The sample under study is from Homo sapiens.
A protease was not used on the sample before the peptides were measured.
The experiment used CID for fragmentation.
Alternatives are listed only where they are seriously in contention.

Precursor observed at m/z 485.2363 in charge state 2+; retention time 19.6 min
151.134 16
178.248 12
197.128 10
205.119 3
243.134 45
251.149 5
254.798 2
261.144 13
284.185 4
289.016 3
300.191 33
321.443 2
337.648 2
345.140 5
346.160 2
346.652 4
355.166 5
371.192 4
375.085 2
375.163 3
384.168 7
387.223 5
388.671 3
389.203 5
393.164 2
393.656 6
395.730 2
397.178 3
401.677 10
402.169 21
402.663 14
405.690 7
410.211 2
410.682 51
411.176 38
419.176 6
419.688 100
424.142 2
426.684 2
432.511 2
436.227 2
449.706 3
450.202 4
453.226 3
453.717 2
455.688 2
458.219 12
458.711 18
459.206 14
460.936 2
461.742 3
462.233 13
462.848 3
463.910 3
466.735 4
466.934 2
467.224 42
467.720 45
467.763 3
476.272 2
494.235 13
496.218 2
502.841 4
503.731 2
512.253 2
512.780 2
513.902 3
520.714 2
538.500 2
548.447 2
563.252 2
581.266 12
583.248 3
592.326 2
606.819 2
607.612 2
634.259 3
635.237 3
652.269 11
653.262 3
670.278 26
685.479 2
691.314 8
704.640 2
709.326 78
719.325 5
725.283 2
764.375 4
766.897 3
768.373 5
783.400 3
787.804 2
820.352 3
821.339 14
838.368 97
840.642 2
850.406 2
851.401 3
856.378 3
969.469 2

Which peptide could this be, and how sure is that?
LHDQSQEL, 0.99

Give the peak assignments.
261.144 [y2+ +EL]; 389.203 [y3+ +Q]; 719.325 [y6+ +DQS]; 856.378 [y7+ +H]; 251.149 [b2+ +LH]; 494.235 [b4+ +DQ]; 581.266 [b5+ +S]; 709.326 [b6+ +Q]; 355.166 [b6++]; 838.368 [b7+ +E]; 419.688 [b7++]; 243.134 [y2-H2O+]; 371.192 [y3-H2O+]; 458.219 [y4-H2O+]; 459.206 [y4-NH3+]; 563.252 [b5-H2O+]; 691.314 [b6-H2O+]; 346.160 [b6-H2O++]; 346.652 [b6-NH3++]; 820.352 [b7-H2O+]; 821.339 [b7-NH3+]; 410.682 [b7-H2O++]; 411.176 [b7-NH3++]; 345.140 [SQE internal]
Further peaks fit a co-eluting peptide: QHETSSPAL, 2+, precursor 485.24. Ions: 300.191 [y3+]; 387.223 [y4+]; 496.218 [b4+]; 583.248 [b5+]; 670.278 [b6+]